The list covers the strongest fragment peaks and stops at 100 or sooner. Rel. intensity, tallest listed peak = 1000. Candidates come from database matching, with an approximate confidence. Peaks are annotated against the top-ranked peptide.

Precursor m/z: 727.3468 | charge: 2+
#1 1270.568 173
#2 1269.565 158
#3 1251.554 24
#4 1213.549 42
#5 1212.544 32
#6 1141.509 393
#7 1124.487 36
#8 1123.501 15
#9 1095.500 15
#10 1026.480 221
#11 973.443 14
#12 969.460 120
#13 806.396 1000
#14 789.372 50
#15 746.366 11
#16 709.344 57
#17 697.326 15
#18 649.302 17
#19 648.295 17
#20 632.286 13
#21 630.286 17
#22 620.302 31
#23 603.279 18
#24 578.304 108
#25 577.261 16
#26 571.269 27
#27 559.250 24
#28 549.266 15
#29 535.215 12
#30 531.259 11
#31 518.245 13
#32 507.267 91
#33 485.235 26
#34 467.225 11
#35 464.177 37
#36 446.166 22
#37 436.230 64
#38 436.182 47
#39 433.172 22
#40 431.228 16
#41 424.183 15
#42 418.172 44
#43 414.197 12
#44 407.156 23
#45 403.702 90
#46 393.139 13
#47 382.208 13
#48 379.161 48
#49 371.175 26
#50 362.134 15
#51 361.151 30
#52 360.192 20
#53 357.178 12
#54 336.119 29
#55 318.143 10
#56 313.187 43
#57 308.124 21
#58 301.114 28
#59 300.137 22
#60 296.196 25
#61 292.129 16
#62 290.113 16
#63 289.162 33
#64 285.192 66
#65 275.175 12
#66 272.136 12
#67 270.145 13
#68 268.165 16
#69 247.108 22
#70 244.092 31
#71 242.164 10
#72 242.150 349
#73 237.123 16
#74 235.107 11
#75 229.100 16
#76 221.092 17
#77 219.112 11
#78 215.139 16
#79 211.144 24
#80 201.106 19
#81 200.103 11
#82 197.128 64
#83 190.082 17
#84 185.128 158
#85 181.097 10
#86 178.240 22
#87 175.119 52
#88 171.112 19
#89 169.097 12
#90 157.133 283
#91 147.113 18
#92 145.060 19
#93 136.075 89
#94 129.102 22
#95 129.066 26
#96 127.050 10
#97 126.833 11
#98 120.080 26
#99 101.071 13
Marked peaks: y1 at 175.119, y2 at 289.162, y3 at 436.230, y4 at 507.267, y5 at 578.304, y6 at 709.344, y7 at 806.396, y7^2 at 403.702, y8 at 969.460, y9 at 1026.480, y10 at 1141.509, y11 at 1212.544, y12 at 1269.565, b2 at 185.128, b3 at 242.150, b4 at 313.187, b6 at 485.235, b7 at 648.295, y2-17 at 272.136, y7-17 at 789.372, y10-17 at 1124.487, b6-18 at 467.225, b7-18 at 630.286, a2 at 157.133, a4 at 285.192, a7 at 620.302, internal-GA-28 at 101.071, internal-GA at 129.066, internal-LG at 171.112, internal-PM-28 at 201.106, internal-AF at 219.112, internal-GY at 221.092, internal-PM at 229.100, internal-GAN(deam) at 244.092, internal-PMA at 300.137, internal-GAN(deam)G at 301.114, internal-GYP at 318.143, internal-N(deam)GY at 336.119, internal-LGAN(deam) at 357.178, internal-PMAA at 371.175, internal-AN(deam)GY at 407.156, internal-N(deam)GYP at 433.172, internal-PMAAF at 518.245, internal-PMAAFN at 632.286, imm(F) at 120.080, imm(Y) at 136.075, y11 isotope at 1213.549, y12 isotope at 1270.568
Proposed peptide: ALGAN(deam)GYPMAAFNR - very strong
Share of listed intensity explained: 81%
Cleavages seen: 12 of 13
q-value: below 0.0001
Measured neutral mass: 1452.679 Da
Residues the ladder does not order: A1-L2

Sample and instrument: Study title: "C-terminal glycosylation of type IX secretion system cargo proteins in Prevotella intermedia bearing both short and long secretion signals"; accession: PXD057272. Material from Prevotella intermedia ATCC 25611 = DSM 20706 was analysed. Sample conditions: strain: ATCC 25611; medium: brain-heart infusion and tryptic soy broth with hemin, vitamin K and cysteine; time: 24 h growth. Digestion of the proteins employed trypsin. Note that the data were acquired on Orbitrap Fusion Lumos with HCD fragmentation.